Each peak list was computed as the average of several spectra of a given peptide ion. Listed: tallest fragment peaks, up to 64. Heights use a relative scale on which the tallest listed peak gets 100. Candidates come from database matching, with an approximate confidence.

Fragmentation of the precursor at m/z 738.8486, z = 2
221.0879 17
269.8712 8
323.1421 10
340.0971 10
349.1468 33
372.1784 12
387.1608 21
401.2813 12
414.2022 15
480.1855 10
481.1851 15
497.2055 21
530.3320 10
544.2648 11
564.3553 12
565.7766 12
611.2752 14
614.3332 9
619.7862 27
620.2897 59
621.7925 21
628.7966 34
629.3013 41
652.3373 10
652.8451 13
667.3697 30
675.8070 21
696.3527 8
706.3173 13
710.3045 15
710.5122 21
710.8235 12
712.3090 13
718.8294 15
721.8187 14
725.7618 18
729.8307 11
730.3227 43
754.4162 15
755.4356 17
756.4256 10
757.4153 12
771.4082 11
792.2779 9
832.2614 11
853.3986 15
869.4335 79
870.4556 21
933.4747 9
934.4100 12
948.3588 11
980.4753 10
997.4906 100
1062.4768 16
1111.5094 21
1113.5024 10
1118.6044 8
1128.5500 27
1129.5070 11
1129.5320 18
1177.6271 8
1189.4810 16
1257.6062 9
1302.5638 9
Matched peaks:
997.4906,y8
869.4335,y7
620.2897,y10-NH3^2+
730.3227,prec-NH3^2+
629.3013,y10^2+ M+1
628.7966,y10^2+
349.1468,b3
667.3697,y5
619.7862,y10-H2O^2+
1128.5500,y9
1111.5094,y9-NH3
221.0879,b2
1189.4810,b10
754.4162,y6
401.2813,y3
729.8307,prec-H2O^2+
480.1855,b4
530.3320,y4
980.4753,y8-NH3
792.2779,b7-H2O
1302.5638,b11
Proposed sequence: GYQMQDSHELLR
Confidence: high, 99%
Alternatives: -
Calculated monoisotopic mass: 1475.6827 Da; Bond coverage: 10 of 11

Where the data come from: Derived from Zea mays. The peptide ions were fragmented by CID.